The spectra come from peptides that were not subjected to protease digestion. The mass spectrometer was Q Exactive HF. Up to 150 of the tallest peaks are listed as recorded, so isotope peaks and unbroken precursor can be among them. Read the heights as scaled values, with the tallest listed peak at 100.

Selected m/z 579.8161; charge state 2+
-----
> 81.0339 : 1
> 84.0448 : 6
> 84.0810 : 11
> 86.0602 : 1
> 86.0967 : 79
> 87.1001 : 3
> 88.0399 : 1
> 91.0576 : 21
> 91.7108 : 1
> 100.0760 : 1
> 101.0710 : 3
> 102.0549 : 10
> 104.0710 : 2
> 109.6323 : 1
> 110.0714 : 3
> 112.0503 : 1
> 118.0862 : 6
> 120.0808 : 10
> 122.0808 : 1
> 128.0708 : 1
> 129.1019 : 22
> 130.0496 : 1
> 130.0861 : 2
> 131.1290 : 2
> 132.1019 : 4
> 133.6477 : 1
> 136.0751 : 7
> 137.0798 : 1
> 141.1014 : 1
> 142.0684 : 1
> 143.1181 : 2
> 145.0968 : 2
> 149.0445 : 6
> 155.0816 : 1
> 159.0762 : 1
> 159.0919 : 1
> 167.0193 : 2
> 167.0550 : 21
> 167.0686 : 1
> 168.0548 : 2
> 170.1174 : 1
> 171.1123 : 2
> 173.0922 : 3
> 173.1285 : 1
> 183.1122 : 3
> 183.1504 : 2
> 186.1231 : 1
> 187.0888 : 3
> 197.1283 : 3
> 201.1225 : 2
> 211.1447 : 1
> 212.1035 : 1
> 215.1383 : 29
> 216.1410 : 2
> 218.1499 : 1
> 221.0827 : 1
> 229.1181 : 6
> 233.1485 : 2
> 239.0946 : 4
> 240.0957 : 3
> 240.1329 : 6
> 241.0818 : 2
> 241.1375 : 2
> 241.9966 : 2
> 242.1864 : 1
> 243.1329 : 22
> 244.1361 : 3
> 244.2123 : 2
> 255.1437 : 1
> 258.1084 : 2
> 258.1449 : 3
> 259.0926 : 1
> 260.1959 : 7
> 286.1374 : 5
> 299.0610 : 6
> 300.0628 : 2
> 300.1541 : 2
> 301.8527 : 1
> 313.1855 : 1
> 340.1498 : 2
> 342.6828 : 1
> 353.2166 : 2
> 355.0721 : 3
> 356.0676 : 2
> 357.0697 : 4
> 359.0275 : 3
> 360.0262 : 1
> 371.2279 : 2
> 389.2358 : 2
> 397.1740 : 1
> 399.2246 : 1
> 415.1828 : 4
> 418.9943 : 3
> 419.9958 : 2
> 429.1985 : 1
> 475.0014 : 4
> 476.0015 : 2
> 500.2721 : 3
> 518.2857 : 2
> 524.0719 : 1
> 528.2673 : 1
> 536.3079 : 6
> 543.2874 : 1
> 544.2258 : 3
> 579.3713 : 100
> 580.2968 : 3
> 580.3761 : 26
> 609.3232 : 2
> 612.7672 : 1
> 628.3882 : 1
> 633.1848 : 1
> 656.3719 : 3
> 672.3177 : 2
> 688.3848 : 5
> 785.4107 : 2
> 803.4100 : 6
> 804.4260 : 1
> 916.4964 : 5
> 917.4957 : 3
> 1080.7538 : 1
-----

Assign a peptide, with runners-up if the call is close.
LEIDGLEEKL
Match probability: 99%

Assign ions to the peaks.
84.0448: imm E-18, 84.0810: imm K-17, 86.0967: imm L/I, 87.1001: imm L/I+i, 88.0399: imm D, 102.0549: imm E, 132.1019: y1, 215.1383: a2, 216.1410: a2+i, 242.1864: y2-18, 243.1329: b2, 244.1361: b2+i, 260.1959: y2, 286.1374: internal-IDG, 300.1541: internal-GLE, 371.2279: y3-18, 389.2358: y3, 399.2246: internal-IDGL, 415.1828: internal-EIDG, 429.1985: internal-GLEE, 500.2721: y4-18, 518.2857: y4, 528.2673: b5, 688.3848: y6, 785.4107: y7-18, 803.4100: y7, 916.4964: y8, 917.4957: y8+i

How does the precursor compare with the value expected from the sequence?
m/z calculated: 579.8163. Resulting error: -0.3 ppm.